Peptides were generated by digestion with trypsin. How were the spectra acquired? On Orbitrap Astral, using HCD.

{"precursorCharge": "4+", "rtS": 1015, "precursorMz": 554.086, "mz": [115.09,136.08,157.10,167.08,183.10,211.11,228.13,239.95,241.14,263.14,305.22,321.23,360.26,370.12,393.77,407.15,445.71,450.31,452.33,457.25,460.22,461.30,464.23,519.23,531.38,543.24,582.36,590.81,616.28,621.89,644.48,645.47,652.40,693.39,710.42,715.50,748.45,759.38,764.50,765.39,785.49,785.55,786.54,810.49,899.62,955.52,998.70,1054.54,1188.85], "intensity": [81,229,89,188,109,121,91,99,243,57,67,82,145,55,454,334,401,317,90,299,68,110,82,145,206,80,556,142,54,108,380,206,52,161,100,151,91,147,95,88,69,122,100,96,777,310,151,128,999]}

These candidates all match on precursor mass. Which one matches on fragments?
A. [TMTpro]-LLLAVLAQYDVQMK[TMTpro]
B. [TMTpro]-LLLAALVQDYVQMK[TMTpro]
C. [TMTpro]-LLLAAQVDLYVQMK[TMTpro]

(B)
The b and y ions that match come to 6 for A, 8 for B and 6 for C.

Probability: 99%
Fragment matches: 582.36 y2 +MK[TMTpro]; 710.42 y3 +Q; 531.38 b2 +[TMTpro]-LL; 644.48 b3 +L; 715.50 b4 +A; 786.54 b5 +A; 899.62 b6 +L; 998.70 b7 +V; 693.39 y3-NH3; 955.52 y5-NH3; 407.15 int QDY; 136.08 imm(Y); 305.22 cleaved tag